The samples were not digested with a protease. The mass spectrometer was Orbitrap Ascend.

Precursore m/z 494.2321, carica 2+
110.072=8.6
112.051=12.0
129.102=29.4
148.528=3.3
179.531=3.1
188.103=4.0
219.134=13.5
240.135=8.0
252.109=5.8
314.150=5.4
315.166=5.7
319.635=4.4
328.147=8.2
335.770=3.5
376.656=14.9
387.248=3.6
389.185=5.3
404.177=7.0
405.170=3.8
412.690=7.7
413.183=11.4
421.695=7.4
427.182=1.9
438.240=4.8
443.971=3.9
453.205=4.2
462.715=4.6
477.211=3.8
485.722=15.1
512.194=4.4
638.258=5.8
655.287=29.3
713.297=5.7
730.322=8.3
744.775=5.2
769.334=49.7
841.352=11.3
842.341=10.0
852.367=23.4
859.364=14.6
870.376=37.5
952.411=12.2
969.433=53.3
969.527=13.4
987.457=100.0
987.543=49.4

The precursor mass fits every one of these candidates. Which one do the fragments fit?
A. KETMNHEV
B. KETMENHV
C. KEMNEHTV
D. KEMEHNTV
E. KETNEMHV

It's D: KEMEHNTV. Counting the matched b and y ions gives 3 for A, 3 for B, 6 for C, 8 for D and 3 for E.

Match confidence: 99%
Interpreted peaks:
987.457 precursor
769.334 b6
870.376 b7
655.287 b5
852.367 b7-H2O
485.722 precursor-NH3^2
376.656 b6-NH3^2
859.364 y7
219.134 y2
841.352 y7-H2O
842.341 y7-NH3
110.072 immonium H
730.322 y6
328.147 b5^2
240.135 b2-H2O
638.258 b5-NH3
252.109 internal-HN
315.166 y3-H2O
713.297 y6-NH3
389.185 b3
319.635 b5-NH3^2
512.194 internal-MEHN
453.205 y4-NH3
427.182 b7-NH3^2